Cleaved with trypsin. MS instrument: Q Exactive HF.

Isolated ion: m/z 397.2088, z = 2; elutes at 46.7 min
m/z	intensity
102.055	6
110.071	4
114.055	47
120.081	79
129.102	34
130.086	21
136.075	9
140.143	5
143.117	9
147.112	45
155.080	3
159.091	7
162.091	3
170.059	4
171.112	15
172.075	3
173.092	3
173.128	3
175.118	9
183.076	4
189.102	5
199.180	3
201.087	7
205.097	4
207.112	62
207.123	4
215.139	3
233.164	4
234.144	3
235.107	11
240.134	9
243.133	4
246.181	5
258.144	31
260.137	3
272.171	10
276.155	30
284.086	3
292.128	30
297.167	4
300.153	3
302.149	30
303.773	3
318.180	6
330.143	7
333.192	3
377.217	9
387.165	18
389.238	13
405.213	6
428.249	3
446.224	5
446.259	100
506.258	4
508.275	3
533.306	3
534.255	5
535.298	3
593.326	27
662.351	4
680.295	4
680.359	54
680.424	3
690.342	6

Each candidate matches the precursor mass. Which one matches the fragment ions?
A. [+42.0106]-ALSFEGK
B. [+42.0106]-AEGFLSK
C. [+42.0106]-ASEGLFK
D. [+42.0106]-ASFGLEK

D, sequence [+42.0106]-ASFGLEK. A count of matched b and y ions gives 3 for A, 4 for B, 6 for C and 9 for D.

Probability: 0.99
Fragment ions: 446.26 y4, 120.08 Imm-F, 207.11 int SF-28, 680.36 y6, 114.06 b1, 147.11 y1, 129.10 y1-18, 258.14 y2-18, 292.13 int SFG, 276.16 y2, 593.33 y5, 130.09 y1-17, 387.17 b4-18, 171.11 int GL, 389.24 y3, 235.11 int SF, 143.12 int GL-28, 201.09 b2, 330.14 b3-18, 102.06 Imm-E, 405.21 int SFGL, 318.18 int FGL, 662.35 y6-18, 205.10 int FG, 243.13 int LE, 297.17 y5^2, 183.08 b2-18, 428.25 y4-18, 215.14 int LE-28, 173.09 a2, 300.15 int GLE